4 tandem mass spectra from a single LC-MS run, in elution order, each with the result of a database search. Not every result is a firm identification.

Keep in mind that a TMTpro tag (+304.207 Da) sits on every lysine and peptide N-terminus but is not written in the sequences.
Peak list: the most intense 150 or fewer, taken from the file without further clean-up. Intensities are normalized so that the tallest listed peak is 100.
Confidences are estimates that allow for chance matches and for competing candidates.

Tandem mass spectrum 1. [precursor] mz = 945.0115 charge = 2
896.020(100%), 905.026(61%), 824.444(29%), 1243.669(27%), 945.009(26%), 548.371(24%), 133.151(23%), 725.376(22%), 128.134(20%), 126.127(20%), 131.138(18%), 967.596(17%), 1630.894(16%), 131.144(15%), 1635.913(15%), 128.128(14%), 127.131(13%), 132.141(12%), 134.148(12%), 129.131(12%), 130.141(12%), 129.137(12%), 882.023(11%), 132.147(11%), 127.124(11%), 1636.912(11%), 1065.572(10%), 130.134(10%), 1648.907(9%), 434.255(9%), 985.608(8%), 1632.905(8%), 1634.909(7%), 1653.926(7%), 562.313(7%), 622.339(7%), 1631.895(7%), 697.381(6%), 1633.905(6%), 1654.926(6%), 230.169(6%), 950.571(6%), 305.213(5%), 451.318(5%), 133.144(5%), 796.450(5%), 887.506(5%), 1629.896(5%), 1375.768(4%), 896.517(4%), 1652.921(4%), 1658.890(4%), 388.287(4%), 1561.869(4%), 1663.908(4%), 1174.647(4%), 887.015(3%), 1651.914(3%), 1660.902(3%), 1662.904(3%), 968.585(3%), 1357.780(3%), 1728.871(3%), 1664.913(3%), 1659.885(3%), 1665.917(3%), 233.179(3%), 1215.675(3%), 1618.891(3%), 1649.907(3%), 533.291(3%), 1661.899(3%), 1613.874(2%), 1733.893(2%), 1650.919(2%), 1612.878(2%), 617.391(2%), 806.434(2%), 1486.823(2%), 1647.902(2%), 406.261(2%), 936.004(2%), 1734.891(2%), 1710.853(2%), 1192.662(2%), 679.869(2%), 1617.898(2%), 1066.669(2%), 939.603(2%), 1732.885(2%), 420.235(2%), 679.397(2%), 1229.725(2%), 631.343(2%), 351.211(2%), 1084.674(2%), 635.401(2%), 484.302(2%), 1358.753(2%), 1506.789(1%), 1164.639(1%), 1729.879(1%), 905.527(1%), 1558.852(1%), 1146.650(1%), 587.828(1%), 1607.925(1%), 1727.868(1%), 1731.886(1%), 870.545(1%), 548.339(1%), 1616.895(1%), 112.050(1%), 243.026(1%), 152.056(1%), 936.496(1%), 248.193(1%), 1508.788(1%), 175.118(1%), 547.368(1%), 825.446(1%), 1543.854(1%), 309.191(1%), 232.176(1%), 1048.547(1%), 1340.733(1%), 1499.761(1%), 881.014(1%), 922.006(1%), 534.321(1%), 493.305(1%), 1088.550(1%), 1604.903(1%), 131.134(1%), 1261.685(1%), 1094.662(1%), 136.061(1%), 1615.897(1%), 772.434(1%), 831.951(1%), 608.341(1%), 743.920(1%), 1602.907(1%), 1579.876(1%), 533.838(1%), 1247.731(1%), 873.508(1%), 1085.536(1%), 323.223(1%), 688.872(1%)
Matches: {"EQYVPPRS[Phospho]PK": "99%"}
PTMs: phosphorylation on S8
Chemical formula: C70[13C]14H136N17[15N]4O25P
Calculated monoisotopic mass: 1888.0105 Da
Explained intensity: 62%
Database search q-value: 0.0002
Ions assigned: precursor-H3PO4++ = 896.020; b4+ = 824.444; b8-H3PO4+ = 1243.669; precursor++ = 945.009; y2+ = 548.371; tag reporter = 133.151; b3+ = 725.376; tag reporter = 128.134; tag reporter = 126.127; tag reporter = 131.138; y6-H3PO4+ = 967.596; tag reporter = 131.144; tag reporter = 128.128; tag reporter = 127.131; tag reporter = 132.141; tag reporter = 134.148; tag reporter = 129.131; tag reporter = 130.141; tag reporter = 129.137; tag reporter = 132.147; tag reporter = 127.124; y6+ = 1065.572; tag reporter = 130.134; b1+ = 434.255; b2+ = 562.313; b8-H3PO4++ = 622.339; a3+ = 697.381; tag ion = 305.213; y1+ = 451.318; tag reporter = 133.144; a4+ = 796.450; precursor-H3PO4++ isotope = 896.517; b7+ = 1174.647; y9-H3PO4+ = 1357.780; y6++ = 533.291; y3-H3PO4+ = 617.391; b4-H2O+ = 806.434; a1+ = 406.261; precursor-H2O++ = 936.004; y7-H3PO4+ = 1066.669; y9-H3PO4++ = 679.397; y8-H3PO4+ = 1229.725; int PPR = 351.211; y6-H3PO4++ = 484.302; y7+ = 1164.639; a7+ = 1146.650; b7++ = 587.828; y5-H3PO4+ = 870.545; b4+ isotope = 825.446; y6-NH3+ = 1048.547; b9-H3PO4+ = 1340.733; a2+ = 534.321; tag reporter = 131.134; y7-H3PO4++ = 533.838

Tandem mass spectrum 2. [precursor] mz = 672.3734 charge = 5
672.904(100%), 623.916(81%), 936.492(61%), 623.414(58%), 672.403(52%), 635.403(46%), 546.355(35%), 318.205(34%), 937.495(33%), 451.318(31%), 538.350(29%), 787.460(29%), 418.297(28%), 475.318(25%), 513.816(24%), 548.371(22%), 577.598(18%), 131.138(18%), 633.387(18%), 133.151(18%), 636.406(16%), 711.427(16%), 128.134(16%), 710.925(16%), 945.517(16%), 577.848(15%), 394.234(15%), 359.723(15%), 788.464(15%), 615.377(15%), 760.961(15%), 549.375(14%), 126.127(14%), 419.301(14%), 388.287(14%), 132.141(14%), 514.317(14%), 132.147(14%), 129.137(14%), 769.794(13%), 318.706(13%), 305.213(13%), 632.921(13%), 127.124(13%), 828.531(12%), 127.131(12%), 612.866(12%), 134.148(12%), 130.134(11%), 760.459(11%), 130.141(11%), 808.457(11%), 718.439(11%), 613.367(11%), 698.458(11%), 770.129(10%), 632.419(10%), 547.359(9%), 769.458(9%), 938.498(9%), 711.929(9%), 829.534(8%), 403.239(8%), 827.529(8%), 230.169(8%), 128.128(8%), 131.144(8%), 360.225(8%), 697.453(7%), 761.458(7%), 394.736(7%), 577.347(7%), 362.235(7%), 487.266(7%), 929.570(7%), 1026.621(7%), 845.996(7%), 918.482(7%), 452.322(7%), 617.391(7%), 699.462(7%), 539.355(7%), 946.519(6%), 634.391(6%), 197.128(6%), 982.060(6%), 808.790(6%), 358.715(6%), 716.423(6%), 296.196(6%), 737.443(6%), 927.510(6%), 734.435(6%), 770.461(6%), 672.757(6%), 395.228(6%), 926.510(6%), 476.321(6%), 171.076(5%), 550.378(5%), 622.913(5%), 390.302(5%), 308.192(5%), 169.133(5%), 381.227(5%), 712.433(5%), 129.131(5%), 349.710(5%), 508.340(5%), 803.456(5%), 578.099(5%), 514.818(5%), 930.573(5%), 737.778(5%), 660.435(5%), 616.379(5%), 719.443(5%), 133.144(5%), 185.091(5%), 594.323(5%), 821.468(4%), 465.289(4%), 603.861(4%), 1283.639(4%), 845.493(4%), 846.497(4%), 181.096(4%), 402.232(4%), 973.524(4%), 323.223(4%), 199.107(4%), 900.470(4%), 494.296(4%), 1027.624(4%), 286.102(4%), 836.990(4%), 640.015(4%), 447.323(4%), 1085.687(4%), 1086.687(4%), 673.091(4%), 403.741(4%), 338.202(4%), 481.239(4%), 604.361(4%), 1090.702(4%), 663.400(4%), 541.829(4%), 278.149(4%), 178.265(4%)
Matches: {"GIASTSDPPTANIKPTPVVST[Phospho]PSK": "98%"}
PTMs: phosphorylation on T21
Chemical formula: C127[13C]21H249N30[15N]6O48P
Calculated monoisotopic mass: 3356.8414 Da
Explained intensity: 42%
Ions assigned: b7+ = 936.492; y3+ = 635.403; b3+ = 546.355; y3++ = 318.205; b7+ isotope = 937.495; y1+ = 451.318; y2+ = 538.350; b2+ = 475.318; tag reporter = 131.138; b4+ = 633.387; tag reporter = 133.151; y3+ isotope = 636.406; tag reporter = 128.134; y4-H3PO4++ = 359.723; b4-H2O+ = 615.377; tag reporter = 126.127; tag reporter = 132.141; tag reporter = 132.147; tag reporter = 129.137; y3++ isotope = 318.706; tag ion = 305.213; tag reporter = 127.124; tag reporter = 127.131; tag reporter = 134.148; tag reporter = 130.134; tag reporter = 130.141; y4-H3PO4+ = 718.439; b3+ isotope = 547.359; b7+ 2nd isotope = 938.498; y5-H3PO4++ = 403.239; tag reporter = 128.128; tag reporter = 131.144; y4-H3PO4++ isotope = 360.225; b1+ = 362.235; int PTANIK = 929.570; b7-H2O+ = 918.482; y1+ isotope = 452.322; y3-H2O+ = 617.391; y2+ isotope = 539.355; b4+ isotope = 634.391; b5-H2O+ = 716.423; int PVV = 296.196; b5+ = 734.435; int PTPV = 395.228; b2+ isotope = 476.321; tag reporter = 129.131; b6-H2O+ = 803.456; int PTANIK isotope = 930.573; int NIK = 660.435; b4-H2O+ isotope = 616.379; y4-H3PO4+ isotope = 719.443; tag reporter = 133.144; int PPTANI = 594.323; b6+ = 821.468; int PTPVV = 494.296; a2+ = 447.323; y5-H3PO4++ isotope = 403.741; int PPTAN = 481.239

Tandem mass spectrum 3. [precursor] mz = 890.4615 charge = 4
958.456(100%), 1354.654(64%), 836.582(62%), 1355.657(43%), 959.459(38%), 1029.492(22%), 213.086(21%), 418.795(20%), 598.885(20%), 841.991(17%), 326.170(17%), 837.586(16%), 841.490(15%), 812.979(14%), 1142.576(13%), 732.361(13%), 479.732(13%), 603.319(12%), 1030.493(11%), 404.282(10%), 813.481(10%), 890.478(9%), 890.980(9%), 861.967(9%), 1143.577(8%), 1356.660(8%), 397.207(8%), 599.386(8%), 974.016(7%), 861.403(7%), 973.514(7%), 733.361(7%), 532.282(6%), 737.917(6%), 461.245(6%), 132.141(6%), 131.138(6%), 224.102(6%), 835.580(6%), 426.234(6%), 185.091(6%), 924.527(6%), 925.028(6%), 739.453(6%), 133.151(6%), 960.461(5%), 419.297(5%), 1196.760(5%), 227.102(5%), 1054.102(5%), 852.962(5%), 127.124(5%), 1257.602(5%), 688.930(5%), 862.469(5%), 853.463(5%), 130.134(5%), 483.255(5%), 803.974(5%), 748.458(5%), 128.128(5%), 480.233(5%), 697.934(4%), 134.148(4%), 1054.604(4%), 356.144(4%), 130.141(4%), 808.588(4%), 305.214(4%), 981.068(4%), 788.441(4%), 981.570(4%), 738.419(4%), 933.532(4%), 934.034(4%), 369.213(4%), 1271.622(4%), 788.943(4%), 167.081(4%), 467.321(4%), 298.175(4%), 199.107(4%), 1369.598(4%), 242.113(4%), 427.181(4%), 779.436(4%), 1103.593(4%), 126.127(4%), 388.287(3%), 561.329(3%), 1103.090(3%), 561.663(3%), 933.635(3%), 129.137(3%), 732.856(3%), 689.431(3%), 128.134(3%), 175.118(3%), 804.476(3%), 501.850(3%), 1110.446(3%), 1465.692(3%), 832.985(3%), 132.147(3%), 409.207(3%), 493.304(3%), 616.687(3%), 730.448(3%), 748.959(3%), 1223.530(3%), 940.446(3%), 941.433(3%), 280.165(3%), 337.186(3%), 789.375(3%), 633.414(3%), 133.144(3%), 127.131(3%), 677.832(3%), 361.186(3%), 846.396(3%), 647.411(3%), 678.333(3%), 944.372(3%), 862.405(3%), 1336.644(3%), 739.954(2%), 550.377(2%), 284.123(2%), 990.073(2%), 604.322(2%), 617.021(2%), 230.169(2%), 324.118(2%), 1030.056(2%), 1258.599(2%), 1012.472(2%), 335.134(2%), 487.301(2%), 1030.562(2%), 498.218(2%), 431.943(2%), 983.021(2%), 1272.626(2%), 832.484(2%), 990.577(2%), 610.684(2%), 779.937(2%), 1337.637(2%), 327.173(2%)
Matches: {"VKPPPS[Phospho]PTTEGPSLQPDLAPEEAAGTQR": "99%"}
PTMs: phosphorylation on S6
Chemical formula: C140[13C]14H251N36[15N]4O53P
Calculated monoisotopic mass: 3557.8264 Da
Explained intensity: 84%
Ions assigned: y9+ = 958.456; y13+ = 1354.654; b2+ = 836.582; y13+ isotope = 1355.657; y9+ isotope = 959.459; y10+ = 1029.492; int PD = 213.086; b2++ = 418.795; b6-H3PO4++ = 598.885; b11-H3PO4++ isotope = 841.991; int PDL = 326.170; b2+ isotope = 837.586; b11-H3PO4++ = 841.490; b10-H3PO4++ = 812.979; y11+ = 1142.576; y7+ = 732.361; y9++ = 479.732; y6+ = 603.319; y10+ isotope = 1030.493; b1+ = 404.282; b10-H3PO4++ isotope = 813.481; b10++ = 861.967; y11+ isotope = 1143.577; y13+ 2nd isotope = 1356.660; int PDLA = 397.207; b6-H3PO4++ isotope = 599.386; b13-H2O++ isotope = 974.016; y8+ = 861.403; b13-H2O++ = 973.514; y7+ isotope = 733.361; y5+ = 532.282; b8-H2O++ = 737.917; y4+ = 461.245; tag reporter = 132.141; tag reporter = 131.138; int GPS-H2O = 224.102; int PSLQ = 426.234; int PS = 185.091; tag reporter = 133.151; y9+ 2nd isotope = 960.461; b2++ isotope = 419.297; b6-H3PO4+ = 1196.760; int PE = 227.102; b15-H3PO4++ = 1054.102; b10-H2O++ = 852.962; tag reporter = 127.124; y12+ = 1257.602; b10++ isotope = 862.469; b10-H2O++ isotope = 853.463; tag reporter = 130.134; b9-H3PO4++ = 748.458; tag reporter = 128.128; y9++ isotope = 480.233; b8-H3PO4++ = 697.934; tag reporter = 134.148; b15-H3PO4++ isotope = 1054.604; int PEE = 356.144; tag reporter = 130.141; a2+ = 808.588; tag ion = 305.214; b9-H2O++ = 788.441; b8-H2O++ isotope = 738.419; b13-H3PO4++ = 933.532; b13-H3PO4++ isotope = 934.034; b9-H2O++ isotope = 788.943; int PS-H2O = 167.081; b3++ = 467.321; int PSL = 298.175; int PT = 199.107; int GPS = 242.113; int APEE = 427.181; b15++ isotope = 1103.593; tag reporter = 126.127; b15++ = 1103.090; b3+ = 933.635; tag reporter = 129.137; tag reporter = 128.134; y1+ = 175.118; y14-NH3+ = 1465.692; tag reporter = 132.147; b9-H3PO4++ isotope = 748.959; y9-H2O+ = 940.446; y9-NH3+ = 941.433; int PSL-H2O = 280.165; tag reporter = 133.144; tag reporter = 127.131; y13++ = 677.832; b7-H3PO4++ = 647.411; y13++ isotope = 678.333; y8+ isotope = 862.405; y13-H2O+ = 1336.644; int EGP = 284.123; b14-H3PO4++ = 990.073; y6+ isotope = 604.322; b14-H2O++ = 1030.056; y12+ isotope = 1258.599; y10-NH3+ = 1012.472; b14-H2O++ isotope = 1030.562; int PEEAA = 498.218; b14-H3PO4++ isotope = 990.577; y13-H2O+ isotope = 1337.637; int PDL isotope = 327.173

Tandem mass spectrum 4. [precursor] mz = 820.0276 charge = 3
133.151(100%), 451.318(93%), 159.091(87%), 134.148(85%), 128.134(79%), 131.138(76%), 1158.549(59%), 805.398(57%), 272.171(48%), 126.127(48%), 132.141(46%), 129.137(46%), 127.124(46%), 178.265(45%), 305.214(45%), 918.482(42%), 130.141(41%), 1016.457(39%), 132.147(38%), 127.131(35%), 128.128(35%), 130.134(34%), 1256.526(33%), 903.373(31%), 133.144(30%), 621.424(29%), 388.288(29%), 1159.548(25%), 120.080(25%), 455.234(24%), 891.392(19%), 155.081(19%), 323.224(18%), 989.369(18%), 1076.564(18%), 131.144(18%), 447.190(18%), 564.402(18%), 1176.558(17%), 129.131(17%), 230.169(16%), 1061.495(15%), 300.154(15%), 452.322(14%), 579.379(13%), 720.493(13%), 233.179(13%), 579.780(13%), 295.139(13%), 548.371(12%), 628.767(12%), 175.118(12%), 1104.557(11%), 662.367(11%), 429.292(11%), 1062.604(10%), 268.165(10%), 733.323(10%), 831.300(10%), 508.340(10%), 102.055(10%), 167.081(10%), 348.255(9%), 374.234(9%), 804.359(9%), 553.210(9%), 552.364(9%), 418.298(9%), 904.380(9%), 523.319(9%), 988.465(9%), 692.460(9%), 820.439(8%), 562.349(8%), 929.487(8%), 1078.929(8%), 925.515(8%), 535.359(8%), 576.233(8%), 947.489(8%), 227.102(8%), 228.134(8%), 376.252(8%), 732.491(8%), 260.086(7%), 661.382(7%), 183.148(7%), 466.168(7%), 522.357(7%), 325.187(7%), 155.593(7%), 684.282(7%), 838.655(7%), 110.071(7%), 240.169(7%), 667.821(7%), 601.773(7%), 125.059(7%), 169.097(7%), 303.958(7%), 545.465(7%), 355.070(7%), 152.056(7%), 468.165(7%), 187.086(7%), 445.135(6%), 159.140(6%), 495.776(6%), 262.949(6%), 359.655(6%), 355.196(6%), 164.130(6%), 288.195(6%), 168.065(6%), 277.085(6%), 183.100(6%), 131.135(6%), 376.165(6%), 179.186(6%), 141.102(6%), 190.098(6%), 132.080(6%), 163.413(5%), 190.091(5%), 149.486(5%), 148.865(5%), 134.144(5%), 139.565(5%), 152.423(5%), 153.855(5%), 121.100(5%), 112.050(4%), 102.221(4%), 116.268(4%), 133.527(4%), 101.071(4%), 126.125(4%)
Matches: {"S[Phospho]ATSGDIWPGLSAYDNS[Phospho]PR": "40%", "SATS[Phospho]GDIWPGLSAYDNS[Phospho]PR": "30%", "SAT[Phospho]SGDIWPGLSAYDNS[Phospho]PR": "25%"}
Ions assigned under the best match: tag reporter = 133.151; imm. W = 159.091; tag reporter = 134.148; tag reporter = 128.134; tag reporter = 131.138; y11-H3PO4+ = 1158.549; b6-H3PO4+ = 805.398; y2+ = 272.171; tag reporter = 126.127; tag reporter = 132.141; tag reporter = 129.137; tag reporter = 127.124; tag ion = 305.214; b7-H3PO4+ = 918.482; tag reporter = 130.141; b7+ = 1016.457; tag reporter = 132.147; tag reporter = 127.131; tag reporter = 128.128; tag reporter = 130.134; y11+ = 1256.526; b6+ = 903.373; tag reporter = 133.144; y11-H3PO4+ isotope = 1159.548; y4-H3PO4+ = 455.234; y8-H3PO4+ = 891.392; y8+ = 989.369; tag reporter = 131.144; tag reporter = 129.131; y10-H3PO4+ = 1061.495; y11-H3PO4++ = 579.780; y11++ = 628.767; y1+ = 175.118; b8-H3PO4+ = 1104.557; int PGL = 268.165; y6-H3PO4+ = 733.323; y6+ = 831.300; y7-H3PO4+ = 804.359; y4+ = 553.210; b6+ isotope = 904.380; a7+ = 988.465; int SGD = 260.086; int PGLS = 355.196; tag reporter = 131.135; tag reporter = 134.144; tag reporter = 126.125

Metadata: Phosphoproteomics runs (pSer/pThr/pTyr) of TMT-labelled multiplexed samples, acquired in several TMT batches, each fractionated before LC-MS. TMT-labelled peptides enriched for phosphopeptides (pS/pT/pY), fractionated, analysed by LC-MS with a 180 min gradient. Sample details: fraction: 1. Digestion protease: trypsin. Fragmented using HCD.